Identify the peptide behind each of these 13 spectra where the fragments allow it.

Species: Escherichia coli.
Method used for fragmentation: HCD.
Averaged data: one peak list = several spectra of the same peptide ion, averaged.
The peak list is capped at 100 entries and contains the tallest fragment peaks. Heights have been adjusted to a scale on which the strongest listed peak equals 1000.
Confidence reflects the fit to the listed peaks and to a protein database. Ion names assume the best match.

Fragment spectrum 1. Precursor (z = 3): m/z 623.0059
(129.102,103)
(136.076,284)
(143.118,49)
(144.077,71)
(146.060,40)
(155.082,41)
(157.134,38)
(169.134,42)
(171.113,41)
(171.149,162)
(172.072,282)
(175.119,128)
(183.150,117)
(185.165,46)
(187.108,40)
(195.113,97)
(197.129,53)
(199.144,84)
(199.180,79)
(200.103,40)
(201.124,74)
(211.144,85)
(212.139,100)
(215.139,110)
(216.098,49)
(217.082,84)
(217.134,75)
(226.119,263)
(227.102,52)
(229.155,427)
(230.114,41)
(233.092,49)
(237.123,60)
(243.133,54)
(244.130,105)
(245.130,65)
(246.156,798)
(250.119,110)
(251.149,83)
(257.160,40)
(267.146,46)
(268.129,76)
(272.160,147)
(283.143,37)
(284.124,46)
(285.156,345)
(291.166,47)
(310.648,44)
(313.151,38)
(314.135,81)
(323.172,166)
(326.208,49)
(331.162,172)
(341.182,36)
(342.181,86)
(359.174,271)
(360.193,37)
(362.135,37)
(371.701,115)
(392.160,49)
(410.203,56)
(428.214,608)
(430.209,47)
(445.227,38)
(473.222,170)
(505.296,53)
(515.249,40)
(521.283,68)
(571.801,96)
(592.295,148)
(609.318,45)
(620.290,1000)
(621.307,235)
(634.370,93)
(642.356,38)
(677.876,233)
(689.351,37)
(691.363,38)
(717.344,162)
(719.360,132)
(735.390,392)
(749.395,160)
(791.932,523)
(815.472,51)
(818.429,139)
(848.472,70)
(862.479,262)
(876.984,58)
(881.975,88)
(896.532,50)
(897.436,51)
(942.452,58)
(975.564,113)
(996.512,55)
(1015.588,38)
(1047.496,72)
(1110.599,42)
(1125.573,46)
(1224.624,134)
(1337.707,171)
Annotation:
  175.12 y1+ +R
  246.16 y2+ +A
  371.70 y6++
  571.80 y10++
  677.88 y12++ +LV
  735.39 y13++ +D
  791.93 y14++ +L
  848.47 y15++ +L
  876.98 y16++ +G
  172.07 b2+ +NG
  285.16 b3+ +L
  1224.62 y11-NH3+
  1337.71 y12-NH3+
  267.15 b3-H2O+
  268.13 b3-NH3+
  144.08 a2+
  257.16 a3+
  272.16 int VTA
  284.12 int PDA
ID: NGLLDLVTALDRQPDAR, probability 99%
Order not shown by the fragments: L6-V7, T8-D11, R12-D15

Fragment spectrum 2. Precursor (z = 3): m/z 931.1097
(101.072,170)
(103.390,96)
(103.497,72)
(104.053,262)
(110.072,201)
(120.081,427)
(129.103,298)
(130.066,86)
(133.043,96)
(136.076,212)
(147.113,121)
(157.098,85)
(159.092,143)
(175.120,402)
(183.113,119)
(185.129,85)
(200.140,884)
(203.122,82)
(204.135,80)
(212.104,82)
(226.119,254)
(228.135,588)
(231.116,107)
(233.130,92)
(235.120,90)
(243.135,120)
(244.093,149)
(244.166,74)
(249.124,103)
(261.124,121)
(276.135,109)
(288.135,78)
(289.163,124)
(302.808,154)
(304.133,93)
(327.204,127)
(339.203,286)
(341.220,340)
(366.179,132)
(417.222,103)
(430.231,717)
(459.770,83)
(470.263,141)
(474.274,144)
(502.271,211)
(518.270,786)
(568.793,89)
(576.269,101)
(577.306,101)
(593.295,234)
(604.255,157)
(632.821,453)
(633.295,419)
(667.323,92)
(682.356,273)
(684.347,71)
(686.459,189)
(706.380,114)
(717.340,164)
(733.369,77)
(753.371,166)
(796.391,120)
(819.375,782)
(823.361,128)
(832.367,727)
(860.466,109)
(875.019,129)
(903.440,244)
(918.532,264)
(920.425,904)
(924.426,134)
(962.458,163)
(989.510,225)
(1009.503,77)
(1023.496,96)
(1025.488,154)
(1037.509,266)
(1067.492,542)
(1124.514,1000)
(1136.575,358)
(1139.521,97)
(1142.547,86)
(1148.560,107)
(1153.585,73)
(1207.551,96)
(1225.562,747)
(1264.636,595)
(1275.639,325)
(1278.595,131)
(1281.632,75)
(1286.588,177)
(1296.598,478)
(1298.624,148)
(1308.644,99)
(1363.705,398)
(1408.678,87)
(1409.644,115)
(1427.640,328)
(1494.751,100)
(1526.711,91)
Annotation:
  175.12 y1+ +R
  289.16 y2+ +N
  417.22 y3+ +Q
  518.27 y4+ +T
  633.30 y5+ +D
  819.38 y6+ +W
  920.43 y7+ +T
  1067.49 y8+ +F
  1124.51 y9+ +G
  1225.56 y10+ +T
  1296.60 y11+ +A
  1427.64 y12+ +M
  1526.71 y13+ +V
  228.14 b2+ +NL
  341.22 b3+ +L
  470.26 b4+ +E
  860.47 b8+
  989.51 b9+ +E
  1136.58 b10+ +F
  568.79 b10++
  1207.55 y10-H2O+
  1278.60 y11-H2O+
  200.14 a2+
  129.10 int GV-CO
  157.10 int GV
  203.12 int VM-CO
  231.12 int VM
  235.12 int PH
  243.14 int LE
  249.12 int FT
  288.14 int TW
  304.13 int MAT
  667.32 int PHGVEF
  101.07 Imm-Q
  104.05 Imm-M
  110.07 Imm-H
  120.08 Imm-F
  159.09 Imm-W
ID: NLLEPHGVEFQ(deam)VMATGFTWDTQNR, probability 99%
Order not shown by the fragments: N1-L2, P5-V8

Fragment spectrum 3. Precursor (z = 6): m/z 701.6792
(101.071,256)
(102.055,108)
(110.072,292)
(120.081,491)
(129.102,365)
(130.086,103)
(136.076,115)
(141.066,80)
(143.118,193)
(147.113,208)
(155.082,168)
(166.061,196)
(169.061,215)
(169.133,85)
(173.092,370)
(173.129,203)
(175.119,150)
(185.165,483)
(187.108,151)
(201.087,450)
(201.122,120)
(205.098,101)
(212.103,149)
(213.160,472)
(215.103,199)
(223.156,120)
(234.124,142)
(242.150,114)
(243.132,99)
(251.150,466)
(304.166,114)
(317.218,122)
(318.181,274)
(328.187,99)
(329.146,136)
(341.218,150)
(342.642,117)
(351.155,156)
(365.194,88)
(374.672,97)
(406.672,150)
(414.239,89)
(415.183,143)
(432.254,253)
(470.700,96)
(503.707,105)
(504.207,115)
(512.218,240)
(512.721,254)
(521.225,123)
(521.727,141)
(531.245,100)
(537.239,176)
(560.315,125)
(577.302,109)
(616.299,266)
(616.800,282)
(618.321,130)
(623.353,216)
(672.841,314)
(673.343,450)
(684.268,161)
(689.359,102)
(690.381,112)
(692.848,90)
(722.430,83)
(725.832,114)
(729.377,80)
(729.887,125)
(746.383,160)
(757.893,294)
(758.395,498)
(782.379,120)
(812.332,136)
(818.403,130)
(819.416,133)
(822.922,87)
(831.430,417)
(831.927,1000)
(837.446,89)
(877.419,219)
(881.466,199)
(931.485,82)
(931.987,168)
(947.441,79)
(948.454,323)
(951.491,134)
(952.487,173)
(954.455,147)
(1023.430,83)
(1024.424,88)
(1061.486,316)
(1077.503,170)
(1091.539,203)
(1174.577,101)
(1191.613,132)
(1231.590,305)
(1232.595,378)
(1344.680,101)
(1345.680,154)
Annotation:
  147.11 y1+ +K
  432.25 y3+ +RE
  560.32 y4+ +Q
  689.36 y5+ +E
  818.40 y6+ +E
  947.44 y7+ +E
  1061.49 y8+ +N
  531.25 y8++
  1174.58 y9+ +I
  1231.59 y10+ +G
  616.30 y10++
  1344.68 y11+ +L
  672.84 y11++
  729.38 y12++ +I
  757.89 y13++ +G
  831.43 y14++ +F
  931.49 y16++ +TV
  1077.50 b11+
  954.46 b27+++
  129.10 y1-H2O+
  130.09 y1-NH3+
  414.24 y3-H2O+
  822.92 y14-NH3++
  304.17 int VFG
  318.18 int FGI
  341.22 int GILG
  101.07 Imm-Q
  102.06 Imm-E
  110.07 Imm-H
  120.08 Imm-F
  136.08 Imm-Y
  616.80 y10++ M+1
  673.34 y11++ M+1
  729.89 y12++ M+1
  758.40 y13++ M+1
  819.42 y6+ M+1
  931.99 y16++ M+1
  1232.60 y10+ M+1
  1345.68 y11+ M+1
ID: MVINGYEVGGGSVRIHN(deam)GDMQQTVFGILGINEEEQREK, probability 50% or MVIN(deam)GYEVGGGSVRIHNGDMQQTVFGILGINEEEQREK, probability 35%

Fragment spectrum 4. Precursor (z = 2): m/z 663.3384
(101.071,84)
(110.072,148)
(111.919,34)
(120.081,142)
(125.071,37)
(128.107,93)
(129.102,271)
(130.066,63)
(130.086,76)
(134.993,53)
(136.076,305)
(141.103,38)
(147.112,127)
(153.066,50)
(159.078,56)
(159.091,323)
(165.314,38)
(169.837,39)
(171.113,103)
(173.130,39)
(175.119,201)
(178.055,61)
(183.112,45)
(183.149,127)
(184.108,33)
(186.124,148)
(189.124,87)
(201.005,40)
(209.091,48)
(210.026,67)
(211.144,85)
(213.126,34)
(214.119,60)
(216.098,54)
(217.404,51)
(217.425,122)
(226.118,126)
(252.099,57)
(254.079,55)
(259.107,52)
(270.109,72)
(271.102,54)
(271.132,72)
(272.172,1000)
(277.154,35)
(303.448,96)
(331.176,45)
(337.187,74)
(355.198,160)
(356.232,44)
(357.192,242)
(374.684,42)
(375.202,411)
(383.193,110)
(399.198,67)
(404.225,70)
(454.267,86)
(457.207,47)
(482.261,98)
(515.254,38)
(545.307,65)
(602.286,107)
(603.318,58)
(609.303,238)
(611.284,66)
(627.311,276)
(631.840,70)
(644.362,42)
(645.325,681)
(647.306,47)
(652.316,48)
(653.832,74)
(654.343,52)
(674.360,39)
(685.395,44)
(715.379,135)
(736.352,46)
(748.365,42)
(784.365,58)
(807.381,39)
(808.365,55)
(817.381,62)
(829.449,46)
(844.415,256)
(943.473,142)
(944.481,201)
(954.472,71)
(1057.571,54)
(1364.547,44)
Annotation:
  175.12 y1+ +R
  272.17 y2+ +P
  515.25 y5+ +GAD
  602.29 y6+ +S
  715.38 y7+ +I
  844.42 y8+ +E
  943.47 y9+ +V
  270.11 b3+ +N(deam)GP
  383.19 b4+ +I
  482.26 b5+ +V
  252.10 b3-H2O+
  355.20 a4+
  454.27 a5+
  654.34 p-H2O++
  216.10 int SGA
ID: N(deam)GPIVEISGADPR, probability 99%
Order not shown by the fragments: N1-P3, G9-D11

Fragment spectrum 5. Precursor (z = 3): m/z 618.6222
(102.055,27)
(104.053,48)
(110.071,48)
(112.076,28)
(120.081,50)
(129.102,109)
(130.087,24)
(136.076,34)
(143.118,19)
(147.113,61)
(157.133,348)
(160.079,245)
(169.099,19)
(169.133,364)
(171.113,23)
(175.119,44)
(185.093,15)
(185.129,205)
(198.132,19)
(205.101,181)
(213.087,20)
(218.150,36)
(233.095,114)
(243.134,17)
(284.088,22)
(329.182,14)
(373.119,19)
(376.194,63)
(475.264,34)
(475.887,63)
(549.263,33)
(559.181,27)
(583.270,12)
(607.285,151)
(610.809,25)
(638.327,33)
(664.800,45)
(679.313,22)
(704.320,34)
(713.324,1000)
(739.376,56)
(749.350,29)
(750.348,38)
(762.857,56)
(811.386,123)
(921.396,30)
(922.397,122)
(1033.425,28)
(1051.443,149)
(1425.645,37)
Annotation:
  175.12 y1+ +R
  376.19 y4+ +GSG
  475.26 y5+ +V
  638.33 y6+ +Y
  739.38 y7+ +T
  607.29 y11++
  664.80 y12++ +D
  1425.65 y13+ +P
  713.32 y13++
  762.86 y14++ +V
  811.39 y15++ +P
  233.10 b2+ +MT
  704.32 y13-H2O++
  205.10 a2+
  185.09 int PD-CO
  213.09 int PD
  373.12 int PDC(cam)
  559.18 int PDC(cam)GE
  102.06 Imm-E
  104.05 Imm-M
  136.08 Imm-Y
ID: MTPVPDC(cam)GEKTYVGSGR, probability 99%
Order not shown by the fragments: M1-T2, C7-K10, G14-G16

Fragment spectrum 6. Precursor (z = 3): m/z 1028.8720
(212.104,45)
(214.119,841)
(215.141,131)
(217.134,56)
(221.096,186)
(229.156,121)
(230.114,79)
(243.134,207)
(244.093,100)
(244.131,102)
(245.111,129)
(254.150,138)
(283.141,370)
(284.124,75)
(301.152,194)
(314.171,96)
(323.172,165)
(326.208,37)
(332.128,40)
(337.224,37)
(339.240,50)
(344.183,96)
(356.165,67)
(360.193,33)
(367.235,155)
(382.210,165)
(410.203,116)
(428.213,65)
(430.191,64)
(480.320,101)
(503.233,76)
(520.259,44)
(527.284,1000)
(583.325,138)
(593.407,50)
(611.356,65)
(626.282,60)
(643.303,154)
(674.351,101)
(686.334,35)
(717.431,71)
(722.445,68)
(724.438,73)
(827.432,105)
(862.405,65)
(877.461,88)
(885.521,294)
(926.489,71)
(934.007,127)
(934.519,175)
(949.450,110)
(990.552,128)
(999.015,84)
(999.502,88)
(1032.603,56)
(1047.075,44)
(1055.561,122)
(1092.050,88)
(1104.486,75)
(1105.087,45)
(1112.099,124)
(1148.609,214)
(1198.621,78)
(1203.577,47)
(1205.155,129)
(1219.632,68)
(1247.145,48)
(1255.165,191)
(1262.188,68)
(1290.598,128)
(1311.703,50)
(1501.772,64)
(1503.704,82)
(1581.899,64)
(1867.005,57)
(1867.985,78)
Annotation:
  221.10 y2+ +AM
  1581.90 y15+
  214.12 b2+ +NV
  301.15 b3+ +S
  643.30 b6+ +VNE
  1503.70 b13+
  1198.62 b22++
  1255.17 b23++ +L
  1311.70 b24++ +I
  332.13 y3-H2O+
  283.14 b3-H2O+
  284.12 b3-NH3+
  382.21 b4-H2O+
  626.28 b6-NH3+
  254.15 int PGV
  314.17 int LEA
  339.24 int KPI
  367.24 int PGVL
  430.19 int SVNE
  480.32 int PGVLI
  520.26 int PFFQ
  593.41 int PGVLIL
  611.36 int PIFPGV
ID: NVSVNEPFFQGHFPGKPIFPGVLILEAM, probability 90%
Order not shown by the fragments: N1-V2, V4-E6, P7-F13, P14-V22, L25-E26, A27-M28

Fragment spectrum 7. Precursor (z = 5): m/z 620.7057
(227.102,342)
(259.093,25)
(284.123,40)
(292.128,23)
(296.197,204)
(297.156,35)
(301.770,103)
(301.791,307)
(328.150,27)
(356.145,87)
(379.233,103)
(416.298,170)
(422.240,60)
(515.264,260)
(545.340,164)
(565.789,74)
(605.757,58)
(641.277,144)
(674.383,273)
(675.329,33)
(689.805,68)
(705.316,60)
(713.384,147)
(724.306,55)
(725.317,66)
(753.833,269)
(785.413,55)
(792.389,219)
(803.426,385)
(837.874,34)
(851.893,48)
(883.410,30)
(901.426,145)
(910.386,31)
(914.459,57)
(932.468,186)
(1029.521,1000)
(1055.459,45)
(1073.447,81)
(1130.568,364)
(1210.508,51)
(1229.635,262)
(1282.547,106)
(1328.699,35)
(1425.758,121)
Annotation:
  416.30 y3+ +LRK
  545.34 y4+ +E
  674.38 y5+ +E
  803.43 y6+ +E
  932.47 y7+ +E
  1029.52 y8+ +P
  515.26 y8++
  1130.57 y9+ +T
  565.79 y9++
  1229.64 y10+ +V
  1328.70 y11+ +V
  1425.76 y12+ +P
  713.38 y12++
  689.81 b12++
  725.32 b13++ +A
  837.87 b15++ +PQ
  785.41 y6-H2O+
  914.46 y7-H2O+
  227.10 int PE
  259.09 int EE
  284.12 int PEG
  296.20 int PVV
  297.16 int APQ
  328.15 int TPE
  356.15 int PEE
  422.24 int PQPV
ID: PAPEGATMHWYHAPQPVVTPEEEELRK, probability 99%
Order not shown by the fragments: P1-H12, P14-Q15, L25-K27

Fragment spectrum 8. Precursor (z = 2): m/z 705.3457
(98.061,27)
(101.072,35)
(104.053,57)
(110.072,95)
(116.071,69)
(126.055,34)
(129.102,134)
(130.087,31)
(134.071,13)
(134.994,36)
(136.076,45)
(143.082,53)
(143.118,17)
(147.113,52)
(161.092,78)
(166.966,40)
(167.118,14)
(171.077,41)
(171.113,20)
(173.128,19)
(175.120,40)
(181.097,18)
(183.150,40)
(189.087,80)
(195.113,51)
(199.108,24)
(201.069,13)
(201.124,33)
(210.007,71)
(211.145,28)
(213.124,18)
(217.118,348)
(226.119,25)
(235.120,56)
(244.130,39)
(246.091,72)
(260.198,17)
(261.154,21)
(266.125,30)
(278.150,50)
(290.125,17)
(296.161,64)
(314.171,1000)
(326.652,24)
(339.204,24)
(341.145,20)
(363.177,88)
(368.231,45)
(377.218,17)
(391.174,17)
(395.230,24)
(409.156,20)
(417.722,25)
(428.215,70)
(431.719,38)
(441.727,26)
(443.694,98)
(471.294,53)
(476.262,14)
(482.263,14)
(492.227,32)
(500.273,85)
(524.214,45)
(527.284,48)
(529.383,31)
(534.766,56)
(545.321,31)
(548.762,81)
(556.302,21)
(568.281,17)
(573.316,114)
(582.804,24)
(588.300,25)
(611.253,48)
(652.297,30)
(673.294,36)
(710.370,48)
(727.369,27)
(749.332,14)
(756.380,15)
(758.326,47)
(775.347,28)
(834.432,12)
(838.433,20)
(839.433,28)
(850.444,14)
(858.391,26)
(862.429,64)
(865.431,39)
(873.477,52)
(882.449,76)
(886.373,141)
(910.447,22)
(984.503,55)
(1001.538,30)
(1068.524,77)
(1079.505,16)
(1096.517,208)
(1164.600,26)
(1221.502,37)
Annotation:
  147.11 y1+ +K
  260.20 y2+ +I
  529.38 y4+ +LR
  873.48 y7+ +NDD
  1001.54 y8+ +Q
  1164.60 y9+ +Y
  582.80 y9++
  246.09 b2+ +MN
  409.16 b3+ +Y
  129.10 y1-H2O+
  130.09 y1-NH3+
  984.50 y8-NH3+
  101.07 Imm-Q
  104.05 Imm-M
  136.08 Imm-Y
ID: MNYQNDDLRIK, probability 90%
Order not shown by the fragments: M1-N2, N5-D7, L8-R9

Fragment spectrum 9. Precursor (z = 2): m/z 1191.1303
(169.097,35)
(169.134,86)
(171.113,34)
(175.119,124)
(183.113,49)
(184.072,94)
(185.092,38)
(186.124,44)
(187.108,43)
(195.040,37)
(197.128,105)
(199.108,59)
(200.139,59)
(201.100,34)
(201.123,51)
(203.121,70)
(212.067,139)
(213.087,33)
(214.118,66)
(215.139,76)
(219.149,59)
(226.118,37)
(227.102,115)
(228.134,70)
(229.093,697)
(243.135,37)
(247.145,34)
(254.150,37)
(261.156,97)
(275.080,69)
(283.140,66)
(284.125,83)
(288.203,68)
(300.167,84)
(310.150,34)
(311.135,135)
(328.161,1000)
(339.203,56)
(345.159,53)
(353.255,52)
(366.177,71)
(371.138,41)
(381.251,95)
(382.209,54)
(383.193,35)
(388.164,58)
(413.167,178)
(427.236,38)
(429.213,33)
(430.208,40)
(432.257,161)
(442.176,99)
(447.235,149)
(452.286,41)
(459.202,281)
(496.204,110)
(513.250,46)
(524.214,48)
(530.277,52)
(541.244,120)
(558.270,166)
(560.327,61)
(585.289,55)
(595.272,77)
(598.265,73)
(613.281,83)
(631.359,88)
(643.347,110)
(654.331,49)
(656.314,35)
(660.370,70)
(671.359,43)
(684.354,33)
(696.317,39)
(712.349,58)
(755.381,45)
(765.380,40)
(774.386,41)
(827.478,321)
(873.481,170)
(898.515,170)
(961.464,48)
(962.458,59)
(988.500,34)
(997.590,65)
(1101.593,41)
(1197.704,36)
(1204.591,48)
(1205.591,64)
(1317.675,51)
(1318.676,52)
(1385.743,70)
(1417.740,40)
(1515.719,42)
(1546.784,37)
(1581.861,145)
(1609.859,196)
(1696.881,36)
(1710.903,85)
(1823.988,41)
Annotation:
  261.16 y2+ +NK
  447.24 y3+ +W
  631.36 y5+ +AL
  827.48 y7+ +PV
  898.52 y8+ +A
  997.59 y9+ +V
  1197.70 y11+ +TV
  1609.86 y15+
  1710.90 y16+ +T
  1823.99 y17+ +I
  229.09 b2+ +NN
  328.16 b3+ +V
  459.20 b4+ +M
  558.27 b5+ +V
  671.36 b6+ +I
  430.21 y3-NH3+
  212.07 b2-NH3+
  310.15 b3-H2O+
  311.14 b3-NH3+
  442.18 b4-NH3+
  541.24 b5-NH3+
  654.33 b6-NH3+
  755.38 b7-NH3+
  201.10 a2+
  300.17 a3+
  530.28 a5+
  169.10 int AP
  169.13 int PV-CO
  171.11 int VA
  183.11 int TV-H2O
  186.12 int NV-CO
  197.13 int PV
  199.11 int TP
  201.12 int TV
  214.12 int NV
  215.14 int IT
  227.10 int PE
  284.13 int PEG
  339.20 int APVA
  345.16 int NVM
  381.25 int PVAL
  413.17 int PEGE
  613.28 int PEGETV
ID: NNVMVITPEGETVVAPVALWNK, probability 99%
Order not shown by the fragments: P8-E11, T12-V13, P16-V17, A18-L19, N21-K22

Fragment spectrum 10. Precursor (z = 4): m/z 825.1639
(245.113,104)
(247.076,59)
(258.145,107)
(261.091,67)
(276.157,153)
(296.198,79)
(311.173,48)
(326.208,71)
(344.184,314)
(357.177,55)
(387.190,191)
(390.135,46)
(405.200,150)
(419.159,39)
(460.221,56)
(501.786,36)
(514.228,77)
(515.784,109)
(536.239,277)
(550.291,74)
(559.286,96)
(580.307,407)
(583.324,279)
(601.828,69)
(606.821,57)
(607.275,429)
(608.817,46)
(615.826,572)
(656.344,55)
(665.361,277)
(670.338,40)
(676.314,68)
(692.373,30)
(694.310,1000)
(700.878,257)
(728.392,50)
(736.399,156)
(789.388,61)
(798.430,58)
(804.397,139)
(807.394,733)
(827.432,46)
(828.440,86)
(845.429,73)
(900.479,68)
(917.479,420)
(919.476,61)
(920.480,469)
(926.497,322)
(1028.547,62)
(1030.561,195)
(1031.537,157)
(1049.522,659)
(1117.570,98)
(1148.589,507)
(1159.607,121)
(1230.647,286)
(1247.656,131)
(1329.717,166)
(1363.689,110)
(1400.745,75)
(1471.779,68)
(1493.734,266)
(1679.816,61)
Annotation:
  276.16 y2+ +EK
  405.20 y3+ +E
  536.24 y4+ +M
  607.28 y5+ +A
  694.31 y6+ +S
  807.39 y7+ +I
  920.48 y8+ +L
  1049.52 y9+ +E
  1148.59 y10+ +V
  1247.66 y11+ +V
  1493.73 y13+ +MD
  1679.82 y15+ +SV
  804.40 b7+
  917.48 b8+ +I
  1030.56 b9+ +I
  515.78 b9++
  1159.61 b10+ +E
  580.31 b10++
  1230.65 b11+ +A
  615.83 b11++
  1329.72 b12+ +V
  665.36 b12++
  1400.75 b13+ +A
  700.88 b13++
  1471.78 b14+ +A
  736.40 b14++
  258.15 y2-H2O+
  387.19 y3-H2O+
  789.39 y7-H2O+
  606.82 b11-H2O++
  656.34 b12-H2O++
  692.37 b13-NH3++
  247.08 int MD
  261.09 int ME
  357.18 int DQI
  390.14 int MEE
  419.16 int SAME
ID: MSITKDQIIEAVAAM(ox)SVMDVVELISAMEEK, probability 70% or MSITKDQIIEAVAAMSVM(ox)DVVELISAMEEK, probability 25%

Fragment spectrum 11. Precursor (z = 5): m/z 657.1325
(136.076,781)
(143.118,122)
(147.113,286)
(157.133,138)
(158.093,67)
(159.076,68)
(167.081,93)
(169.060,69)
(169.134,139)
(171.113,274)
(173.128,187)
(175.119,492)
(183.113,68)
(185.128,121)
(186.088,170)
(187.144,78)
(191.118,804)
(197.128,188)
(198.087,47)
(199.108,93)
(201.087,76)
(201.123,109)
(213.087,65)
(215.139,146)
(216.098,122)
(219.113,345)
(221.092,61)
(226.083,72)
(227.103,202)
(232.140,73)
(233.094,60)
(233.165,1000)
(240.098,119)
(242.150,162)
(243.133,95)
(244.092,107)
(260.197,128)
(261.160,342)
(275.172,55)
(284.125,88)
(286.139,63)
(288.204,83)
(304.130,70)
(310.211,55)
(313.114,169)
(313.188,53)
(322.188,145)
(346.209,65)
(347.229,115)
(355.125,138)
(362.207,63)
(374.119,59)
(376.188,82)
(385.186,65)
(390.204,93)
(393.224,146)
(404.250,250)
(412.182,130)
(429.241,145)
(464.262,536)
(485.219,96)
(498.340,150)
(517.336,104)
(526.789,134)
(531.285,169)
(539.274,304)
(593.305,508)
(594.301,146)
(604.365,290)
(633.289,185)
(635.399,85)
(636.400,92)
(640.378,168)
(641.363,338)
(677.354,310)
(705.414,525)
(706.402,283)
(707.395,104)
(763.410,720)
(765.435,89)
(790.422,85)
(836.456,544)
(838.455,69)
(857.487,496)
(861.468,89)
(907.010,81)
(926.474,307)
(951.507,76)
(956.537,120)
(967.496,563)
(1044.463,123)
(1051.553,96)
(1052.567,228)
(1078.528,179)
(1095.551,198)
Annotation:
  147.11 y1+ +K
  260.20 y2+ +L
  347.23 y3+ +S
  404.25 y4+ +G
  517.34 y5+ +L
  604.37 y6+ +S
  705.41 y7+ +T
  836.46 y8+ +M
  967.50 y9+ +M
  1095.55 y10+ +Q
  186.09 b2+ +NA
  1078.53 y10-NH3+
  539.27 y10-H2O++
  169.06 b2-NH3+
  240.10 b3-NH3+
  158.09 a2+
  244.09 int GN(deam)A
  376.19 int DFI
  136.08 Imm-Y
ID: NAAFGN(deam)AASVLVGDFIYTRAFQMMTSLGSLK, probability 85% or none of these, probability 15%
Order not shown by the fragments: N1-A2, A3-F21

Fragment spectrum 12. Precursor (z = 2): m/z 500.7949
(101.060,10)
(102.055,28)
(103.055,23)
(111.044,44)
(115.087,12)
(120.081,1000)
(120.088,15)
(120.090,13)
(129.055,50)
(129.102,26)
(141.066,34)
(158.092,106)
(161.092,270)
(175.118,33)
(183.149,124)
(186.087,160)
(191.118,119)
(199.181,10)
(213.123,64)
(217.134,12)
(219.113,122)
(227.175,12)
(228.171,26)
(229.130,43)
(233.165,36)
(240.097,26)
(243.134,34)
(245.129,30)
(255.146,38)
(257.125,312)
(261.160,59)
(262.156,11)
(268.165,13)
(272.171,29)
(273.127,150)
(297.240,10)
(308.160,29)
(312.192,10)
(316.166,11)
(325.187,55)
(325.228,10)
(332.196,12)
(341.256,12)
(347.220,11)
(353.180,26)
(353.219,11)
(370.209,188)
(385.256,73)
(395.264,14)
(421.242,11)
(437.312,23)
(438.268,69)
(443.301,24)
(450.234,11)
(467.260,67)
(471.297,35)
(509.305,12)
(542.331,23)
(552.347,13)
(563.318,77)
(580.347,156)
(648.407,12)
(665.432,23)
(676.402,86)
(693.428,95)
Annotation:
  161.09 y2+ +AA
  308.16 y3+ +F
  421.24 y4+ +L
  186.09 b2+ +NA
  257.13 b3+ +A
  370.21 b4+ +L
  467.26 b5+ +P
  580.35 b6+ +I
  693.43 b7+ +L
  240.10 b3-NH3+
  353.18 b4-NH3+
  450.23 b5-NH3+
  563.32 b6-NH3+
  676.40 b7-NH3+
  158.09 a2+
  229.13 a3+
  552.35 a6+
  665.43 a7+
  191.12 int FA-CO
  199.18 int IL-CO
  219.11 int FA
  227.18 int IL
  233.17 int LF-CO
  261.16 int LF
  332.20 int LFA
  353.22 int AALP
  395.26 int ALPI
  437.31 int LPIL
  471.30 int PILF
  542.33 int PILFA
  120.08 Imm-F
ID: NAALPILFAA, probability 99%
Order not shown by the fragments: N1-A2

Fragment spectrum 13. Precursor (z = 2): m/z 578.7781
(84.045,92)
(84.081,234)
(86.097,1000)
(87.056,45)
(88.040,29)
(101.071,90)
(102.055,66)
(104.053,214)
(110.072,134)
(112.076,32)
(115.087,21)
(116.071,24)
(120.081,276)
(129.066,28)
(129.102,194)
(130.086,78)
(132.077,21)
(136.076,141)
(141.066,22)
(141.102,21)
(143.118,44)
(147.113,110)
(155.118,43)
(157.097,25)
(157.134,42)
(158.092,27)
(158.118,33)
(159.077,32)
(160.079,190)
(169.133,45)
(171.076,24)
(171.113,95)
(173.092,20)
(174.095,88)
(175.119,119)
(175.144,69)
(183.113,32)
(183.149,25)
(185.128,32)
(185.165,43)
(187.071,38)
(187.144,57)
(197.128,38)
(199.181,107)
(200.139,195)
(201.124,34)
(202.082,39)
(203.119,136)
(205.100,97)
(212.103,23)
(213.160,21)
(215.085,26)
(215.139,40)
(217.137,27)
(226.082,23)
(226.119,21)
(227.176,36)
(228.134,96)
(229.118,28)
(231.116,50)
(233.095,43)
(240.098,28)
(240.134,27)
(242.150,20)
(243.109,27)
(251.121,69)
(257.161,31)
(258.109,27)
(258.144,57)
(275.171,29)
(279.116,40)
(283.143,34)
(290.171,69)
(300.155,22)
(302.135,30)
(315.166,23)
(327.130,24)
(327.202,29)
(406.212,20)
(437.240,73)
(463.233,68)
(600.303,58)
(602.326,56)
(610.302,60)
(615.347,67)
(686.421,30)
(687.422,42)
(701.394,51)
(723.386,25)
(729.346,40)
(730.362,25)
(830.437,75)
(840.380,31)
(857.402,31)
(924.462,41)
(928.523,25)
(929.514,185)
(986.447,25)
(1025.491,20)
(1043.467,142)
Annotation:
  147.11 y1+ +K
  275.17 y2+ +Q
  406.21 y3+ +M
  463.23 y4+ +G
  610.30 y5+ +F
  723.39 y6+ +L
  924.46 y8+ +SN
  233.10 b2+ +MT
  129.10 y1-H2O+
  130.09 y1-NH3+
  257.16 y2-H2O+
  258.14 y2-NH3+
  215.09 b2-H2O+
  205.10 a2+
  315.17 int SNL
  84.05 Imm-Q-NH3
  84.08 Imm-K-NH3
  86.10 Imm-L/I
  87.06 Imm-N
  101.07 Imm-Q
  104.05 Imm-M
  120.08 Imm-F
ID: MTSNLFGMQK, probability 99%
Order not shown by the fragments: M1-T2, S3-N4